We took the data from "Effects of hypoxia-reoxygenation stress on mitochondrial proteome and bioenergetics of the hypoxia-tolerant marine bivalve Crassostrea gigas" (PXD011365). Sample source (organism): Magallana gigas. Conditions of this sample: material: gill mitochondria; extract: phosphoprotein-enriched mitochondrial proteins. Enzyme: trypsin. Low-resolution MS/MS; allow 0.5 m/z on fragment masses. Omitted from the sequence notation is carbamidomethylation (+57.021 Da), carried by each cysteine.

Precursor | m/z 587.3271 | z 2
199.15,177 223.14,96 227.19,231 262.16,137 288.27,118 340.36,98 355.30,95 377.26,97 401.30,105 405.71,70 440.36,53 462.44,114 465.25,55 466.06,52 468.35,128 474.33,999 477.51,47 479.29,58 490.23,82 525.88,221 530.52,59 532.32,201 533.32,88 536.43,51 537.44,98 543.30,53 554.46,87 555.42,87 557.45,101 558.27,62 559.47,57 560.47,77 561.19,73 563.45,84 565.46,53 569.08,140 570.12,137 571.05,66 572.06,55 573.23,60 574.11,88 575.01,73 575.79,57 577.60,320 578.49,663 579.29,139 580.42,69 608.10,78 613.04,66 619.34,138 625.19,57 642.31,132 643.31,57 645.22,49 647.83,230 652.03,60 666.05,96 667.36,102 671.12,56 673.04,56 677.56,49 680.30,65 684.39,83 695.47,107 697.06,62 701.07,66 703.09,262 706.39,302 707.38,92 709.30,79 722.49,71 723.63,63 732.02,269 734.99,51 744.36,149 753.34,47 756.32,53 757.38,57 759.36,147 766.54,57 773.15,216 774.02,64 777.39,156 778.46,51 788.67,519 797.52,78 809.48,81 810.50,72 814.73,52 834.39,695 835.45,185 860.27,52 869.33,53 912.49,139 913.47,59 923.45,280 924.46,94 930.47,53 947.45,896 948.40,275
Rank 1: IIIGASELDSR [99%]
PTMs: none | Calculated mass: 1172.6401 Da | Intensity explained: 46% | Precursor neutral mass: 1172.640 Da
Peak assignments:
474.33: y9++
947.45: y9
834.39: y8
578.49: prec-H2O++
706.39: y6
948.40: y9 iso1
227.19: b2
835.45: y8 iso1
199.15: a2
777.39: y7
759.36: y7-H2O
912.49: b9
619.34: y5
262.16: y2
468.35: b5
340.36: b3
537.44: b6-H2O
377.26: y3
707.38: y6 iso1
555.42: b6
684.39: b7
490.23: y4
797.52: b8
913.47: b9 iso1
440.36: a5
930.47: y9-NH3
778.46: y7 iso1